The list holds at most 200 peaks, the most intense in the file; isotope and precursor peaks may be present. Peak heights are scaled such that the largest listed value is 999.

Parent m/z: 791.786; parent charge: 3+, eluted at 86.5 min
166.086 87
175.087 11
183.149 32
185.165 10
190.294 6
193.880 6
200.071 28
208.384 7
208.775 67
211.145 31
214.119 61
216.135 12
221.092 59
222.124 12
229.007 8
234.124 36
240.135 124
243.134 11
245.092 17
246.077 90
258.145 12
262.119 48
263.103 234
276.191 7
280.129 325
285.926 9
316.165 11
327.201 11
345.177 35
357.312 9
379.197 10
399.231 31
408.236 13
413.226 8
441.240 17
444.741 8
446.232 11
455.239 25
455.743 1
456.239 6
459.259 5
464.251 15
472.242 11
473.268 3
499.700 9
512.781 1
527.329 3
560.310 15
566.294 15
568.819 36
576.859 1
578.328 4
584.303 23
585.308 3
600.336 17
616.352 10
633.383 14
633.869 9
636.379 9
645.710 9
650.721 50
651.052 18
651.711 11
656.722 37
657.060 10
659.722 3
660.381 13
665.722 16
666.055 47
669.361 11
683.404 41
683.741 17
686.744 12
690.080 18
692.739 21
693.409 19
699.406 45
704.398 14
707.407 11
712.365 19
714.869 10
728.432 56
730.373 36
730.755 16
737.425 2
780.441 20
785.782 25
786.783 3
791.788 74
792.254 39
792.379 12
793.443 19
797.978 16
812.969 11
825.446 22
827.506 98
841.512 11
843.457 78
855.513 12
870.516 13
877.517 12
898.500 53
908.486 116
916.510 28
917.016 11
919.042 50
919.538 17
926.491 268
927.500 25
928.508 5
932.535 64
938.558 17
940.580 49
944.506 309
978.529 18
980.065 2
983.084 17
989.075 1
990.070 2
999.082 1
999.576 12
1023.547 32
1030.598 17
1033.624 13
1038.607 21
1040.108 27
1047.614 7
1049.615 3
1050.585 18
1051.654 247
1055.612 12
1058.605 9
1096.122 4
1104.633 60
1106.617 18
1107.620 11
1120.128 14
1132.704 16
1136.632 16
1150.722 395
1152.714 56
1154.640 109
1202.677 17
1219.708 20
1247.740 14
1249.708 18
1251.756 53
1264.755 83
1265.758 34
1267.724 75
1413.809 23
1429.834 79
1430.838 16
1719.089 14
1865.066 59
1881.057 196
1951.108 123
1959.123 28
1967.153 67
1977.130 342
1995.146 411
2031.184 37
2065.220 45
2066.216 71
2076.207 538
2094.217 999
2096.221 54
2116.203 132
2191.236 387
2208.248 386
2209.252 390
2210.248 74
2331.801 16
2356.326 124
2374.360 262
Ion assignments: 166.086 -> y1 | 183.149 -> int PL-CO | 211.145 -> int PL | 214.119 -> int VN | 216.135 -> int KS | 240.135 -> b2-H2O | 243.134 -> int EL | 258.145 -> b2 | 262.119 -> y2-H2O | 263.103 -> y2-NH3 | 280.129 -> y2 | 327.201 -> int LVN | 345.177 -> b3 | 379.197 -> y3 | 413.226 -> b7-H2O++ | 472.242 -> int EQLT | 473.268 -> b4 | 568.819 -> b10-H2O++ | 584.303 -> b5-H2O | 585.308 -> b5-H2O 13C | 712.365 -> b6-H2O | 730.373 -> b6 | 785.782 -> parent-H2O+++ | 791.788 -> parent+++ | 797.978 -> b14++ | 825.446 -> b7-H2O | 843.457 -> b7 | 877.517 -> y16-H2O++ | 916.510 -> a8 | 926.491 -> b8-H2O | 927.500 -> b8-H2O 13C | 928.508 -> b8-H2O 13C2 | 932.535 -> b17-H2O++ | 944.506 -> b8 | 978.529 -> y9 | 989.075 -> b18-H2O++ | 1023.547 -> b9-H2O | 1038.607 -> b19-H2O++ | 1047.614 -> b19++ | 1058.605 -> y19++ | 1096.122 -> b20-NH3++ | 1104.633 -> b20++ | 1106.617 -> y10 | 1107.620 -> y10 13C | 1136.632 -> b10-H2O | 1154.640 -> b10 | 1202.677 -> y11-NH3 | 1219.708 -> y11 | 1249.708 -> b11-H2O | 1267.724 -> b11 | 1429.834 -> y13 | 1430.838 -> y13 13C | 1967.153 -> a18 | 1977.130 -> b18-H2O | 1995.146 -> b18 | 2066.216 -> a19 | 2076.207 -> b19-H2O | 2094.217 -> b19 | 2116.203 -> y19 | 2191.236 -> b20-NH3 | 2208.248 -> b20 | 2209.252 -> b20 13C | 2210.248 -> b20 13C2
Sequences that fit:
  EKSKEQLTPLIKKAGTELVNF | 0.99
Mods: none
Formula: C107H181N27O33
Calculated monoisotopic mass: 2372.3315 Da
Explained intensity: 63%
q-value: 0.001
Protein: Apolipoprotein A-II (APOA2, P02652)
Position in protein: 66-86
Species: Homo sapiens
Stretches of unproven order: E1-K2, E5-Q6, P9-L10, K13-A14, G15-L18

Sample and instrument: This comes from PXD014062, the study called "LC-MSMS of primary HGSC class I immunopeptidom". In terms of species, the sample is from Homo sapiens. Measurement was carried out with no protease digestion. Measurements were performed with Q Exactive HF as the instrument.